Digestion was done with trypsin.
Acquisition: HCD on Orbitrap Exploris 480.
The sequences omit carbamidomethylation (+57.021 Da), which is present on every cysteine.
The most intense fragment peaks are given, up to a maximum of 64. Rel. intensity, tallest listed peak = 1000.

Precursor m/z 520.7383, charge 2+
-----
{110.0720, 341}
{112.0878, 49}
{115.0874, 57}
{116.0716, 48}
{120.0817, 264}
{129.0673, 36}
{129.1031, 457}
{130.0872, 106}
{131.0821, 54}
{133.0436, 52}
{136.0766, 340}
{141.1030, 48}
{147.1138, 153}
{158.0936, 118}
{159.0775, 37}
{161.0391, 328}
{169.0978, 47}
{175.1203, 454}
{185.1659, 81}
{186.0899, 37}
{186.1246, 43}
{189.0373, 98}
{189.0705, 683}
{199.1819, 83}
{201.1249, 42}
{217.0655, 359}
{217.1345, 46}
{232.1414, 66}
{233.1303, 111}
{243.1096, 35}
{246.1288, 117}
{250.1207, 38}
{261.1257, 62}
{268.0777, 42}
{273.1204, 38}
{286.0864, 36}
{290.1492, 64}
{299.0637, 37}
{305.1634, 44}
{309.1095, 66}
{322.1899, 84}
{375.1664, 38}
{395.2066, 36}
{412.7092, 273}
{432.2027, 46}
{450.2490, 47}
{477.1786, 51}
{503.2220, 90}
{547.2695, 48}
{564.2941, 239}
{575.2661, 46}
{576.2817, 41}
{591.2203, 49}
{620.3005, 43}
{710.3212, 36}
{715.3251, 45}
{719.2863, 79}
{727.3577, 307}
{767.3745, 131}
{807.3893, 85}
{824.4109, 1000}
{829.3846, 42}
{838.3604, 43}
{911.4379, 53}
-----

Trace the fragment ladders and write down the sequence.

From precursor m/z 520.7383 and charge 2+, the neutral mass comes to 1039.462 Da.

y-ion series, C-terminus onward, starting at 19.018 (water plus a proton):
y1 175.1203: +156.1025 = R
y2 322.1899: +147.0696 = F
y3 450.2490: +128.0591 = Q
y4 564.2941: +114.0451 = N
y5 727.3577: +163.0636 = Y
y6 824.4109: +97.0532 = P
Step from the final y ion to the whole peptide (MH+): 216.06 = a gap, perhaps D + T, or E + S

b ions in order from the N-terminus, measured from a proton (1.007):
b2 217.0655: +216.0582 = a gap, perhaps D + T, or E + S
b4 477.1786: +260.1131 = a gap, perhaps L/I + M(+15.99), or P + Y
b6 719.2863: +242.1077 = a gap, perhaps E + L/I, or N + Q
From the final b ion to the whole peptide (MH+ minus water): 303.17 = a gap, perhaps F + R

Combined: <216.0582>PYNQFR. These steps give only the mass of each gap.

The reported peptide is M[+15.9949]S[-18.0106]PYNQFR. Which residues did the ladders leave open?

Gap 216.0582 -> M[+15.9949]S[-18.0106] (216.057)
Calculated mass 1039.455 Da; observed 1039.462 Da.

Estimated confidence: 0.90
Fragment assignments: imm. R-17 at 112.0878; imm. F at 120.0817; imm. Y at 136.0766; y1-17 at 158.0936; y1 at 175.1203; a2 at 189.0705; b2 at 217.0655; int PY-28 at 233.1303; int NQ at 243.1096; b3-64 at 250.1207; int PY at 261.1257; y2-17 at 305.1634; y2 at 322.1899; int PYN at 375.1664; y6^2 at 412.7092; y3 at 450.2490; b4 at 477.1786; y4-17 at 547.2695; y4 at 564.2941; b6 at 719.2863; y5 at 727.3577; y6-17 at 807.3893; y6 at 824.4109